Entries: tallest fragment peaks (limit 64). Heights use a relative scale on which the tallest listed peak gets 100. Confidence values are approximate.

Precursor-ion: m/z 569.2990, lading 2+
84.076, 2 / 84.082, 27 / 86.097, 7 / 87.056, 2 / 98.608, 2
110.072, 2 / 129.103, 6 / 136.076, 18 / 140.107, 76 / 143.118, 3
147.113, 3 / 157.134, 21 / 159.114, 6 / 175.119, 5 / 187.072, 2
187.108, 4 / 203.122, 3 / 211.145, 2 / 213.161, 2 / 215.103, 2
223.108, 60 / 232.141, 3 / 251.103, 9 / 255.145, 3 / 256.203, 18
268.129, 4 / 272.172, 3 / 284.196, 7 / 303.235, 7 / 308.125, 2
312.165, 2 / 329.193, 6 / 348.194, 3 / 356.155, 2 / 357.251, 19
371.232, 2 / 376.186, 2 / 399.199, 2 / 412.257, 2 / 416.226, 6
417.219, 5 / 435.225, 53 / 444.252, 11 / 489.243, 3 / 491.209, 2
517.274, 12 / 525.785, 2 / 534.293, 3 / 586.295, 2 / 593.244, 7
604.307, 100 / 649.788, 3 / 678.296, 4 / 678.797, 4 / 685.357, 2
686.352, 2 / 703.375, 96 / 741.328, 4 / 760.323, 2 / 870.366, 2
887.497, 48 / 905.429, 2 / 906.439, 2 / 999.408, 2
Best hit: SYK[+56.0262]VSTSGPR (strong, 90%)
Chemical formula: C49H80N14O17 | Error: +0.8 ppm | Intensity explained: 67% | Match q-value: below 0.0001 | Protein match: Keratin, type II cytoskeletal 8 (KRT8, P05787) | Location: 9-18 | Species: Homo sapiens | Measured neutral mass: 1136.583 Da | Residues whose order the peaks leave open: none
Annotated peaks: 175.12 [y1]; 272.17 [y2]; 329.19 [y3]; 416.23 [y4]; 517.27 [y5]; 604.31 [y6]; 703.38 [y7]; 887.50 [y8]; 444.25 [y8^2+]; 525.79 [y9^2+]; 251.10 [b2]; 435.23 [b3]; 534.29 [b4]; 255.15 [y2-17]; 312.17 [y3-17]; 399.20 [y4-17]; 586.30 [y6-18]; 686.35 [y7-17]; 417.22 [b3-18]; 223.11 [a2]; 159.11 [int VS-28]; 187.11 [int VS]; 256.20 [int K[+56.0262]V-28]; 284.20 [int K[+56.0262]V]; 348.19 [int YK[+56.0262]]; 371.23 [int K[+56.0262]VS]; 136.08 [imm. Y]

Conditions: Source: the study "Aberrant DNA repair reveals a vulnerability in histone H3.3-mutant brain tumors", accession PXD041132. The sample was taken from Homo sapiens. Experimental condition: strain: U2OS; material: cells (histone gel bands from total extract). Proteins were cut into peptides with trypsin. The instrument in this experiment was Q Exactive HF; ions were fragmented by HCD.